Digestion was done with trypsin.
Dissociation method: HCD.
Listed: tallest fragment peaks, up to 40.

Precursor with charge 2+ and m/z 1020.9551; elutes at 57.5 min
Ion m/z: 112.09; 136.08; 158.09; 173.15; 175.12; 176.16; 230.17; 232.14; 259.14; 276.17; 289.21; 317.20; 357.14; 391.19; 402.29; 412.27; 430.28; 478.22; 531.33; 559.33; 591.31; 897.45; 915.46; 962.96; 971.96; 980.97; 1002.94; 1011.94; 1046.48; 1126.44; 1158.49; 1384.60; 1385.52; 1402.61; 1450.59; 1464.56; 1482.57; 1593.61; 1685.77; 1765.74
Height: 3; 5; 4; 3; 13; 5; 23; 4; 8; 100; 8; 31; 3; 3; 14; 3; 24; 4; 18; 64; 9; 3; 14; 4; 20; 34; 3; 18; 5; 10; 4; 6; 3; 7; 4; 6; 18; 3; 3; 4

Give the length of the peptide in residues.
Number of residues: 15.

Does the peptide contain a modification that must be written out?
Yes (a TMT 6/10/11-plex tag on the N-terminus and phosphorylation on Y8).

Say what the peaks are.
175.12 [y1]; 276.17 [y2]; 391.19 [y3]; 478.22 [y4]; 591.31 [y5]; 1126.44 [y8]; 1385.52 [y11]; 1482.57 [y12]; 317.20 [b1]; 430.28 [b2]; 559.33 [b3]; 915.46 [b7]; 1158.49 [b8]; 1450.59 [b10]; 1765.74 [b13]; 158.09 [y1-NH3]; 259.14 [y2-NH3]; 1464.56 [y12-H2O]; 1593.61 [y13-H2O]; 412.27 [b2-H2O]; 897.45 [b7-H2O]; 289.21 [a1]; 402.29 [a2]; 531.33 [a3]; 971.96 [precursor-H3PO4^2]; 1011.94 [precursor-H2O^2]; 357.14 [internal PGSD]; 112.09 [immonium R-NH3]; 136.08 [immonium Y]; 230.17 [cleaved tag]

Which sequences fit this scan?
(tmt)-SIEPGSDY(ph)YELSDTR
Reliability: fairly confident

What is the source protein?
Microtubule-associated protein 2 (MAP2, P11137), residues 585 to 599.

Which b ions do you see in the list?
b1, b2, b3, b7, b8, b10 and b13.

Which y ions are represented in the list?
y1, y2, y3, y4, y5, y8, y11 and y12.